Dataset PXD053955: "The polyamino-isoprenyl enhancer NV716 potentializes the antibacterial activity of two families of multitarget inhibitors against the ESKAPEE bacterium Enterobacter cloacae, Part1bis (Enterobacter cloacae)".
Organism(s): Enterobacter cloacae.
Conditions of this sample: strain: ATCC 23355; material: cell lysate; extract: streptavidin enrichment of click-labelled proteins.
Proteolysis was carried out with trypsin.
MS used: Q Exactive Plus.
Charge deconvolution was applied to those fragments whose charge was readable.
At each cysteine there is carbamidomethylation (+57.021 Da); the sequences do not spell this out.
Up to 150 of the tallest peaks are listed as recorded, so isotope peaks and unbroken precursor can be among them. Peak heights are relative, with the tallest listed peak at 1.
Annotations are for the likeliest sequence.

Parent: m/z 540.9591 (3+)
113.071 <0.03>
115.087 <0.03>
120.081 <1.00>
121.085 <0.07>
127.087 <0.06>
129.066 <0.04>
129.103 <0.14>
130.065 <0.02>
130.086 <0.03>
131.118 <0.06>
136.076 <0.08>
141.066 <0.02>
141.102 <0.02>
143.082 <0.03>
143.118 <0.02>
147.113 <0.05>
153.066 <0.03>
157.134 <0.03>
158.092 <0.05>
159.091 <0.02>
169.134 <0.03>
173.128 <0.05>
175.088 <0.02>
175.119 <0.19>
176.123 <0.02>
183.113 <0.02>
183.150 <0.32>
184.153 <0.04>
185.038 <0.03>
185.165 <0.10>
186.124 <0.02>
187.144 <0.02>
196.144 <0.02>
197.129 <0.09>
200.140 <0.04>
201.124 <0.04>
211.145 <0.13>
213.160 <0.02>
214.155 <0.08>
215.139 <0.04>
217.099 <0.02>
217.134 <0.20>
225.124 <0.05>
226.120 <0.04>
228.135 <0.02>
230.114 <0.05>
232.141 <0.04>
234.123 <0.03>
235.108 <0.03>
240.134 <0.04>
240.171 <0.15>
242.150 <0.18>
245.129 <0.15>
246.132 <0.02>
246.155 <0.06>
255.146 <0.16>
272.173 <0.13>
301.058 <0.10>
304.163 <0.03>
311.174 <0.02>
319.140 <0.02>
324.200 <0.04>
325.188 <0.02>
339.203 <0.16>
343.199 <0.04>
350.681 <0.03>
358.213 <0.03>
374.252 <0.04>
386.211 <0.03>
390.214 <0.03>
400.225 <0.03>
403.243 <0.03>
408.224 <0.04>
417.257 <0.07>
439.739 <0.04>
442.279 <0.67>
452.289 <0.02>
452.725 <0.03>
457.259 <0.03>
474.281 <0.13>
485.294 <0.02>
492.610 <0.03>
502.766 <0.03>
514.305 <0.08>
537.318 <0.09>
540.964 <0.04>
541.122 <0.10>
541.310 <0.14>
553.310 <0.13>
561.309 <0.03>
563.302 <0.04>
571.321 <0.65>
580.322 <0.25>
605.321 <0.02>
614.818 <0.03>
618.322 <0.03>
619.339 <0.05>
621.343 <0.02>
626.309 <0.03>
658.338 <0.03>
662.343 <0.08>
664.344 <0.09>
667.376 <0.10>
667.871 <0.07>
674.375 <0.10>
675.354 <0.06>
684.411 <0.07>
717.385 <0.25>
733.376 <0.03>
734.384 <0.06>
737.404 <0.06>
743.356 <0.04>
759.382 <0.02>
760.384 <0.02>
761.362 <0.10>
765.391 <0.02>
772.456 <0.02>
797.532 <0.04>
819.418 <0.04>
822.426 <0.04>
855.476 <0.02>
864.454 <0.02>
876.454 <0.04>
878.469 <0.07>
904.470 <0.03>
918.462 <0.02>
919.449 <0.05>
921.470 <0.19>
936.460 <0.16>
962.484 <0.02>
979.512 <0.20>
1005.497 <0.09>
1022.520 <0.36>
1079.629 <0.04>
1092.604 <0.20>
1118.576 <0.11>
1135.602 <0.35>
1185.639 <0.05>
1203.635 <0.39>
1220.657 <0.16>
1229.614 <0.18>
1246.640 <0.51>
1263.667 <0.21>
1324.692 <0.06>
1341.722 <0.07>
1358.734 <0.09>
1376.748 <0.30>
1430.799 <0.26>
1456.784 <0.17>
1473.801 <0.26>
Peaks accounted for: 175.119 [y1 +R] | 246.155 [y2 +A] | 417.257 [y3 +K[+43.0058]] | 580.322 [y4 +Y] | 717.385 [y5 +H] | 864.454 [y6 +F] | 921.470 [y7 +G] | 1022.520 [y8 +T] | 1135.602 [y9 +L] | 1263.667 [y10 +Q] | 1376.748 [y11 +L] | 1473.801 [y12 +P] | 737.404 [y12^2] | 245.129 [b2 +FP] | 358.213 [b3 +L] | 158.092 [y1-NH3] | 350.681 [y5-NH3^2] | 452.725 [y7-NH3^2] | 1005.497 [y8-NH3] | 1118.576 [y9-NH3] | 1246.640 [y10-NH3] | 1358.734 [y11-H2O] | 1456.784 [y12-NH3] | 217.134 [a2] | 540.964 [parent^3] | 183.150 [int PL-CO] | 187.144 [int LT-CO] | 197.129 [int LT-H2O] | 211.145 [int PL] | 214.155 [int LQ-CO] | 215.139 [int LT] | 242.150 [int LQ] | 325.188 [int QLT-H2O] | 339.203 [int PLQ] | 343.199 [int QLT] | 452.289 [int PLQL] | 120.081 [imm(F)] | 136.076 [imm(Y)] | 121.085 [imm(F) M+1] | 176.123 [y1 M+1] | 184.153 [int PL-CO M+1] | 246.132 [b2 M+1]
Rank 1: FPLQLTGFHYK[+43.0058]AR - 90%
Chemical formula: C77H113N21O18
Intensity explained: 46%
Bond coverage: 12 of 12
Residues whose order the peaks leave open: none